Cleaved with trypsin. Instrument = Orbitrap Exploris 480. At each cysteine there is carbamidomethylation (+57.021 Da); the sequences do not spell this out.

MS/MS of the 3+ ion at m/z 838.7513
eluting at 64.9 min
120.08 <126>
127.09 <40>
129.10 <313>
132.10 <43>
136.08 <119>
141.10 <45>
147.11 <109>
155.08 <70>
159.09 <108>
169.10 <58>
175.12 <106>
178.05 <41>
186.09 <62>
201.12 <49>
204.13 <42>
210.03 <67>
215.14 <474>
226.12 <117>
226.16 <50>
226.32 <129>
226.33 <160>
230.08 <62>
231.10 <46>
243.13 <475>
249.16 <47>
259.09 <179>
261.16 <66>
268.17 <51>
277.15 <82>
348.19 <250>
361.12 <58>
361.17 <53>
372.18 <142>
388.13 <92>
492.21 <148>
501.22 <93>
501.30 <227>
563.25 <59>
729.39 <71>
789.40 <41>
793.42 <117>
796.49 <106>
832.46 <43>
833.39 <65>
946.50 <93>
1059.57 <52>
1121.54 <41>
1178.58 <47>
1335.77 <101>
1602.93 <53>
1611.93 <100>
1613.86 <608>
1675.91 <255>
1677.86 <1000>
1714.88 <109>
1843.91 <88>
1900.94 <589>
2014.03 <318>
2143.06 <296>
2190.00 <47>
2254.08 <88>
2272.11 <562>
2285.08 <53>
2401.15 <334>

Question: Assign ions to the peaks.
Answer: imm(F) 120.08; y1 132.10; a2 215.14; int. EE-CO 231.10; b2 243.13; int. EE 259.09; b3 372.18; int. EEE 388.13; b4 501.22; y14 2+ 793.42; y7 832.46; y15 1714.88; y16 1843.91; y17 1900.94; y18 2014.03; y19 2143.06; y20-H2O 2254.08; y20 2272.11; y21 2401.15

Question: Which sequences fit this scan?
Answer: IEEELGEEARFAGHNFRNPSVL
Est. probability: 99%

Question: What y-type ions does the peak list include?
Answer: y1, y7, y14, y15, y16, y17, y18, y19, y20 and y21.